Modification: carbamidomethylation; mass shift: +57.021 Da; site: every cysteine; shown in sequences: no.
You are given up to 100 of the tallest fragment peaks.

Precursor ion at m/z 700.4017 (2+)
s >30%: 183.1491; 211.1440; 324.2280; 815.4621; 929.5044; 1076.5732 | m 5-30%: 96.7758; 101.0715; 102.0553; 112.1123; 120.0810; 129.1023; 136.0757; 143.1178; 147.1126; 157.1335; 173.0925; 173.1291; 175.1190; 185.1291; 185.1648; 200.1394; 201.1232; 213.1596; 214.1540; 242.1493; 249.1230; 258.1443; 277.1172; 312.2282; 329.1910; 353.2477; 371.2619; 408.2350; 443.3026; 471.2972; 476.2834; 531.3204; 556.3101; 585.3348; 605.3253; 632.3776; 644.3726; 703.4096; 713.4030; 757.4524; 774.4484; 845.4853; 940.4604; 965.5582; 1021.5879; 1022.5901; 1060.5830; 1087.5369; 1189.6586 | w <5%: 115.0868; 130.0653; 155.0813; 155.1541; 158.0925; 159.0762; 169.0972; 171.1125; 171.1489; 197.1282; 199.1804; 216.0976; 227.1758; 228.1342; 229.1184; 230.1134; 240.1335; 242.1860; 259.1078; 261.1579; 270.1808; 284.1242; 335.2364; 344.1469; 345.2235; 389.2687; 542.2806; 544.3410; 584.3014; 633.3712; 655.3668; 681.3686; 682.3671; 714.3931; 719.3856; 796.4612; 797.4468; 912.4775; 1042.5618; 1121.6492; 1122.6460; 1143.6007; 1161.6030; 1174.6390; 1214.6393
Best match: (+26.02)-IALFNPIETISR (prob. 0.85)
Theoretical neutral mass: 1398.7871 Da
Explained intensity: 50%
Backbone bonds with an ion: 7 of 11
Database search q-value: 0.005
Precursor neutral mass: 1398.789 Da
Order not shown by the fragments: I1-A2, P6-I7, T9-S11
Peaks accounted for: E immonium 102.0553 | a1 112.1123 | F immonium 120.0810 | internal-AL-CO 157.1335 | y1-NH3 158.0925 | internal-IS-CO 173.1291 | y1 175.1190 | a2 183.1491 | internal-AL 185.1291 | internal-IS 201.1232 | b2 211.1440 | internal-LF 261.1579 | b3 324.2280 | y7 2+ 408.2350 | a4 443.3026 | b4 471.2972 | y4 476.2834 | b5 585.3348 | y5 605.3253 | y7-H2O 797.4468 | y7 815.4621 | y8-NH3 912.4775 | y8 929.5044 | y9 1076.5732 | y10 1189.6586

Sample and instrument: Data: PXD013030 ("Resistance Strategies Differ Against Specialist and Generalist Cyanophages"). Digestion of the proteins employed trypsin. Acquired on Q Exactive with HCD.